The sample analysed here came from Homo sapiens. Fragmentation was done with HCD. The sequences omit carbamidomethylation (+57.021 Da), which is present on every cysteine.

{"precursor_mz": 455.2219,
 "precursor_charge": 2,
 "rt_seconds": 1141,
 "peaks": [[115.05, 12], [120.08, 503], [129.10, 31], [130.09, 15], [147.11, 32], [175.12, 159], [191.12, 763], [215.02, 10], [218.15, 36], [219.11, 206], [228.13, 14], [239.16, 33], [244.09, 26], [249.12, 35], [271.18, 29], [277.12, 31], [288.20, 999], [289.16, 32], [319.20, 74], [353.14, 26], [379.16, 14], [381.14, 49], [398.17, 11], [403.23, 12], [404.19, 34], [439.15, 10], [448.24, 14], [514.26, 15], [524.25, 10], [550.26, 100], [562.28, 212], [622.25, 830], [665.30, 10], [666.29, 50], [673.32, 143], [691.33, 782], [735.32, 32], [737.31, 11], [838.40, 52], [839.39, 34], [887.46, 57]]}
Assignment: AFENETAK, probability 99%
Formula: C39H60N10O15 | Precursor mass error: +5.8 ppm | Bonds covered: 7 of 7 | Protein's organism: Homo sapiens | Measured neutral mass: 908.429 Da | Order taken from the database: none
Matched peaks: y1 (147.11) | y2 (218.15) | y3 (319.20) | y4 (448.24) | y5 (562.28) | y6 (691.33) | y7 (838.40) | b2 (219.11) | y1-18 (129.10) | y1-17 (130.09) | y6-18 (673.32) | a2 (191.12) | int. EN (244.09) | int. FE-28 (249.12) | int. FE (277.12) | imm. F (120.08)